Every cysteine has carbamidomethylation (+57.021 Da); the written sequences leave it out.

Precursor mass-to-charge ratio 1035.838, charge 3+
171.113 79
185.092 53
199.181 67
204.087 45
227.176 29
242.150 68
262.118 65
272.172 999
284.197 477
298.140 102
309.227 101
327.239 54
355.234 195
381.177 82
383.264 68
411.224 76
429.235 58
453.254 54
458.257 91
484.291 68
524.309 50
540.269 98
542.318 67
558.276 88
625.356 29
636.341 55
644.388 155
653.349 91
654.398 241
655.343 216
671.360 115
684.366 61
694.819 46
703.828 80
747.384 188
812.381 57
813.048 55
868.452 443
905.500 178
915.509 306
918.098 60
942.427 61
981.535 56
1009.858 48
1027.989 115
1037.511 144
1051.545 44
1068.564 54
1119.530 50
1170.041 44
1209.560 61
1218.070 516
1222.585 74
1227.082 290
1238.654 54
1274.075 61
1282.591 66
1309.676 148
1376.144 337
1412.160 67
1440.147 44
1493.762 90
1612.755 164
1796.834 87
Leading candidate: GLLAPEAGRADGGTGDSSPSPGSSLPSPLSDPR
Certainty: 90%
Alternatives: none found
Formula: C129H209N39O50
Cleavages seen: 11 of 32
Source protein: Protein bicaudal D homolog 2 (BICD2, Q8TD16)
Measured neutral mass: 3104.492 Da
Residues whose order the peaks leave open: G1-L2, P5-D11, G12-S18, P19-S20, P21-S23, P26-S27, P28-D31, P32-R33
What each peak is: 272.172 y2 | 284.197 b3 | 868.452 y8 | 1376.144 y29^2 | 655.343 y13^2 | 355.234 b4 | 747.384 y15^2 | 1612.755 b18 | 1309.676 y13 | 1027.989 y22^2 | 298.140 internal-APE | 1493.762 y15 | 1796.834 b20 | 171.113 b2 | 411.224 internal-LAPE | 199.181 internal-LL-CO | 684.366 y6 | 981.535 y9 | 327.239 a4 | 1068.564 y10 | 185.092 internal-SP | 1119.530 b25^2 | 1051.545 b11 | 227.176 internal-LL

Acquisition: Organism of origin: Homo sapiens. Protease used: trypsin. Precursor fragmentation: HCD.